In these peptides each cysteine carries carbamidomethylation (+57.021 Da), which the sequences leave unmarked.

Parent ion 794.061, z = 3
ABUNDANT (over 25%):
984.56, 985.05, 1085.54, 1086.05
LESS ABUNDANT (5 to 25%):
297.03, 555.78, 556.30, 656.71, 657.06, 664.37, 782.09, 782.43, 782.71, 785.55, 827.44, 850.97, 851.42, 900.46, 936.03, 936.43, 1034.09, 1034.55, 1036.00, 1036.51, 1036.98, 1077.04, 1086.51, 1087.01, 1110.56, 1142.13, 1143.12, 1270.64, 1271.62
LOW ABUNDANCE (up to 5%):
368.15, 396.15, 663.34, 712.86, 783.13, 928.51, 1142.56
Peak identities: y6 at 664.37 | y7 +Y at 827.44 | y8 +T at 928.51 | y12 at 1270.64 | y17++ at 936.03 | y19++ +SI at 1036.00 | y21++ +LV at 1142.13 | b10 at 1110.56 | b10++ at 555.78 | y20++ or y10-NH3 at 1085.54 | y12 iso1 at 1271.62
Hits:
1) PLVSIDFNHSPASSTYESSLTK [0.90]
Chemical formula: C105H162N26O37; Share of listed intensity explained: 19%; Protein: Type I glyceraldehyde-3-phosphate dehydrogenase (BAE27_14765, A0A1E7YJ75); Organism: Acidithiobacillus caldus; Order taken from the database: L2-V3, S4-I5, D6-S10, P11-S14, E17-K22

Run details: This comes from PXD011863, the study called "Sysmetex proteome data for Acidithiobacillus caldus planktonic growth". Biological source: Acidithiobacillus caldus. Cleaved with trypsin. Instrument | LTQ Orbitrap Elite. Expect fragment mass errors of up to 0.5 m/z.